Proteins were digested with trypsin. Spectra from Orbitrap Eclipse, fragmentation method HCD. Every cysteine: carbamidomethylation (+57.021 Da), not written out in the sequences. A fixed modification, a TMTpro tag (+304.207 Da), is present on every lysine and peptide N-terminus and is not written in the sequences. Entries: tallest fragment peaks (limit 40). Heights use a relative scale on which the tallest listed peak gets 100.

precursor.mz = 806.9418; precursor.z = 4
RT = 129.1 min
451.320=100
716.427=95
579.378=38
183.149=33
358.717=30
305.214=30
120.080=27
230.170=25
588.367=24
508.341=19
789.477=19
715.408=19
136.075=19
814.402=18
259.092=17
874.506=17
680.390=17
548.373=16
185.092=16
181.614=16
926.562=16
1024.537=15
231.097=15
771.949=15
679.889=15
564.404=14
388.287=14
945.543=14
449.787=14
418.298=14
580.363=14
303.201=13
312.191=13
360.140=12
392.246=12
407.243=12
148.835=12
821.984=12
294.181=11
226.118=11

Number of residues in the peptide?
The peptide is 24 residues long.

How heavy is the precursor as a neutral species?
By the relation M = (m/z − 1.00728) × 4, M is 3223.738 Da.

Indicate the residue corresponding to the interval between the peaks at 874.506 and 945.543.
Observed 71.037, residue mass 71.037, matched to alanine (A).

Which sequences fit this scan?
SLT(+79.97)QPITTEEVVIAATLQASAHQK (confidence 98%)

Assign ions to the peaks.
451.320 is y1, 579.378 is y2, 874.506 is y5, 945.543 is y6, 679.889 is y10(2+), 715.408 is y11(2+), 771.949 is y12(2+), 392.246 is b1, 814.402 is b4, 1024.537 is b6, 588.367 is b3-H3PO4, 926.562 is b6-H3PO4, 226.118 is internal-QP, 231.097 is internal-TE, 259.092 is internal-EE, 294.181 is internal-PIT-H2O, 312.191 is internal-PIT, 360.140 is internal-TEE, 305.214 is intact tag, 680.390 is y10(2+) 13C

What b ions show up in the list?
b1, b4 and b6.

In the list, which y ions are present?
y1, y2, y5, y6, y10, y11 and y12.

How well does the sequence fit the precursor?
Error +0.9 ppm vs. calculated m/z 806.9410.

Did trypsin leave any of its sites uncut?
No site was missed.